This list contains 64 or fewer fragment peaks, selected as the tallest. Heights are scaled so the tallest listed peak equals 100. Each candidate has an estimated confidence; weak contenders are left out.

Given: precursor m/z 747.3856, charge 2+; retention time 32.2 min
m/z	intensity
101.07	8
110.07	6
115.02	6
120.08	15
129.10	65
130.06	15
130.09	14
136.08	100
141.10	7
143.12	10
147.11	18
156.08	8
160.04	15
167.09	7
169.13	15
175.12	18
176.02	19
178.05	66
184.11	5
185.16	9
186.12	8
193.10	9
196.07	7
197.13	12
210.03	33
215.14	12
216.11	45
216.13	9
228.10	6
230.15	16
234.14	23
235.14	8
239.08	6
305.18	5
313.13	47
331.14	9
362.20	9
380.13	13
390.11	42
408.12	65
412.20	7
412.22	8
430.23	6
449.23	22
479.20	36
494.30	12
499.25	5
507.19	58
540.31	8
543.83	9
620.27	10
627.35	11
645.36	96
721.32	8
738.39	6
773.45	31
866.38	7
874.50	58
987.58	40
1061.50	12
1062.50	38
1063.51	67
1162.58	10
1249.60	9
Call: C(pyrocam)TYVLTKPVSGASK (moderate, 70%)
Precursor neutral mass: 1492.757 Da
Marked peaks: y1 147.11, y2 234.14, y3 305.18, y4 362.20, y5 449.23, y7 645.36, y8 773.45, y9 874.50, y10 987.58, y10(2+) 494.30, y11(2+) 543.83, b3 408.12, b4 507.19, b5 620.27, b6 721.32, y1-H2O 129.10, y1-NH3 130.09, y2-H2O 216.13, y7-H2O 627.35, b3-H2O 390.11, a3 380.13, a4 479.20, int PV-CO 169.13, int PV 197.13, int LT 215.14, int TK 230.15, int PVSGA 412.22, int PVSGAS 499.25, imm(Y) 136.08

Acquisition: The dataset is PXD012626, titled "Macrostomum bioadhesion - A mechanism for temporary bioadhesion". Sample origin: Macrostomum lignano. Experimental condition: strain: DV1; material: adhesive footprints. Protein digestion was performed with trypsin. Measured on Q Exactive (HCD).